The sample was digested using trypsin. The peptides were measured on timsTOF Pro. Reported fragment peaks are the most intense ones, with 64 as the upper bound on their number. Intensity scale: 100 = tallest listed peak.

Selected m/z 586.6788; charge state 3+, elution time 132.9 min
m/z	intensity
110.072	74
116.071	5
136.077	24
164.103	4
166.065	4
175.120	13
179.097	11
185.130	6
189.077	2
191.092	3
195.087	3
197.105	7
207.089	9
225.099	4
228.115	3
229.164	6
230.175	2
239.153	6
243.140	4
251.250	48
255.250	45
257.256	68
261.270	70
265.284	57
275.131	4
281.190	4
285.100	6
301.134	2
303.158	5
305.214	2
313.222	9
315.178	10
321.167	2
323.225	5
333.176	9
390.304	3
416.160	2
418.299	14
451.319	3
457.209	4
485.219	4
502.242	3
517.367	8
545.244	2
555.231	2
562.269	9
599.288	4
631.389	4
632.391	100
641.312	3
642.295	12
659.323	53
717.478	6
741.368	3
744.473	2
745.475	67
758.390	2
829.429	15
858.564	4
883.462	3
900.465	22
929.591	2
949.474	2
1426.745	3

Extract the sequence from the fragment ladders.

The precursor appears at m/z 586.6788 with charge 3+; its neutral mass is 1757.015 Da.

For the y series, read from the C-terminus and start from water plus a proton (19.018):
y1 175.120: +156.102 = R
y? 562.269: +387.149 = a stretch that the mass alone does not identify
y? 659.323: +97.054 = P
y? 758.390: +99.067 = V
y? 829.429: +71.039 = A
y? 900.465: +71.036 = A
From the end of the y ladder to the whole peptide (MH+): 857.56 = a stretch that the mass alone does not identify

Take a proton (1.007) as the start and read the b series from the N-terminus:
b1 418.299: +417.292 = L/I with the terminal +304.21
b2 517.367: +99.068 = V
b3 632.391: +115.024 = D
b4 745.475: +113.084 = L/I
b5 858.564: +113.089 = L/I
b6 929.591: +71.027 = A

From these steps alone: [TMTpro]-LVDLLAAVP[gap 387.149]R. Read L as L or I.

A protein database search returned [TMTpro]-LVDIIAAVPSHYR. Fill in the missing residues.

The gap of 387.149 is SHY, calculated 387.154.
Peptide mass: 1757.016 Da (calculated).

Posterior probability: 99%
Interpreted peaks: 110.072 (Imm-H) | 136.077 (Imm-Y) | 175.120 (y(1)+) | 207.089 (int SH-H2O) | 225.099 (int SH) | 305.214 (intact tag) | 390.304 (a(1)+) | 418.299 (b(1)+) | 517.367 (b(2)+) | 545.244 (y(4)-NH3+) | 562.269 (y(4)+) | 632.391 (b(3)+) | 641.312 (y(5)-H2O+) | 642.295 (y(5)-NH3+) | 659.323 (y(5)+) | 717.478 (a(4)+) | 741.368 (y(6)-NH3+) | 745.475 (b(4)+) | 758.390 (y(6)+) | 829.429 (y(7)+) | 858.564 (b(5)+) | 900.465 (y(8)+) | 929.591 (b(6)+)